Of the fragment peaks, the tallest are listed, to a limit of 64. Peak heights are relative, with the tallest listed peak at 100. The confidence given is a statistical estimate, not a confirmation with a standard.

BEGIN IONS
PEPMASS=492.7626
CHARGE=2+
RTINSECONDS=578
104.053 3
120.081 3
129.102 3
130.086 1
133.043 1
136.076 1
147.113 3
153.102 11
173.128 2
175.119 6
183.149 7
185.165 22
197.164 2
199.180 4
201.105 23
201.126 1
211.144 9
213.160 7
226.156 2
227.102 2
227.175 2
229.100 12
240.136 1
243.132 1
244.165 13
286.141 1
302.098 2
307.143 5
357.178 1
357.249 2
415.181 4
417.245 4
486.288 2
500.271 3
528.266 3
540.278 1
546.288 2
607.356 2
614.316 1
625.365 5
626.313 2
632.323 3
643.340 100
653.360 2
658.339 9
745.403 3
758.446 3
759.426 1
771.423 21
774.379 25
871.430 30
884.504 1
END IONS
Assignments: 104.053 imm(M) | 175.119 y1 | 183.149 a2 | 201.105 int PM-CO | 211.144 b2 | 227.102 int PE | 229.100 int PM | 243.132 int EL | 417.245 y3 | 546.288 y4 | 626.313 y5-NH3 | 643.340 y5 | 774.379 y6 | 871.430 y7
Ranked matches:
#1 IPMPELER (99%)
Modifications: none | Formula: C43H73N11O13S | Calculated monoisotopic mass: 983.5110 Da | Bonds covered: 6 of 7 | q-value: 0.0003 | Observed mass: 983.511 Da | Order not shown by the fragments: L6-E7

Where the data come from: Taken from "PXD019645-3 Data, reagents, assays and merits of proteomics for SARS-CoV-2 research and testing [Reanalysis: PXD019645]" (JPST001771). The sample: material: cells. Proteins were subjected to digestion with trypsin. Tandem mass spectra were obtained on Orbitrap Fusion Lumos.